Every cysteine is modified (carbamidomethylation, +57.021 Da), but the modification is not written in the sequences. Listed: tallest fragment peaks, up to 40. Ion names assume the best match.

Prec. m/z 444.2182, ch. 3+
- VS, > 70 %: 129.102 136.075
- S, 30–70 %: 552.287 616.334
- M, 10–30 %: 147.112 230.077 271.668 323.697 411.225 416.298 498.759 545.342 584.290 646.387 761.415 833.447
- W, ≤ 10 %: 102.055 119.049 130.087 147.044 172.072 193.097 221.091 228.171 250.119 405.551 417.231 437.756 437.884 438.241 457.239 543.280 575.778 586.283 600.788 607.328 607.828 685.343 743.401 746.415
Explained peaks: 147.112 = y1 +K | 746.415 = y6 | 833.447 = y7 +S | 417.231 = y7++ | 498.759 = y8++ +Y | 584.290 = y10++ +GN | 221.091 = b2 +YG | 129.102 = y1-H2O | 130.087 = y1-NH3 | 575.778 = y10-NH3++ | 193.097 = a2 | 136.075 = Y immonium
Peptide: YGNYSTNRLDK
Probability: 0.99
Close rivals: none found
Modifications: none
Elemental formula: C57H87N17O20
Monoisotopic mass: 1329.6313 Da
Mass error: +1.1 ppm
Backbone bonds with an ion: 6 of 10
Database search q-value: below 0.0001
Measured neutral mass: 1329.633 Da
Stretches of unproven order: T6-D10
Further peaks fit a co-eluting peptide: VKDNIDTELRK (3+), giving 228.171 = b2 | 416.298 = y3 | 457.239 = b4 | 545.342 = y4 | 646.387 = y5 | 761.415 = y6

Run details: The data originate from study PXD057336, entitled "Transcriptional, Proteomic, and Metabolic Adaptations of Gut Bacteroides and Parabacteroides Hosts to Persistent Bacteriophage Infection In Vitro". Peptides were generated by digestion with trypsin. For these measurements the instrument was Orbitrap Exploris 480 and fragmentation was done by HCD.